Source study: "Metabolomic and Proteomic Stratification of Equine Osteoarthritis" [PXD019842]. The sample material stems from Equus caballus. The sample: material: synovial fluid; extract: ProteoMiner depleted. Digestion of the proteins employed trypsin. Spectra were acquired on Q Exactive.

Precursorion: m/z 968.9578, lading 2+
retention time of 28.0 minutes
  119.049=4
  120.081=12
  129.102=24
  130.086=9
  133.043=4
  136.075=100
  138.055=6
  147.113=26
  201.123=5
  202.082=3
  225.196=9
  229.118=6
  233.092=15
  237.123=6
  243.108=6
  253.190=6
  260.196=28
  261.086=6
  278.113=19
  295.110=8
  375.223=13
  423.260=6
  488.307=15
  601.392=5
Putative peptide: YNSGTYNNQYMILDLK
Confidence: 90%
Modifications: none | Formula: C86H129N21O28S | Mass error: -1.4 ppm | Matched intensity: 81% | Bonds covered: 6 of 15 | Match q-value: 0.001 | Precursor neutral mass: 1935.901 Da
Assigned peaks: y1-H2O (129.10) | y1-NH3 (130.09) | Imm-Y (136.08) | y1 (147.11) | internal-LD-CO (201.12) | internal-NS (202.08) | internal-LD (229.12) | internal-NQ (243.11) | y2 (260.20) | b2-NH3 (261.09) | b2 (278.11) | internal-YM (295.11) | y3 (375.22) | y4 (488.31) | y5 (601.39)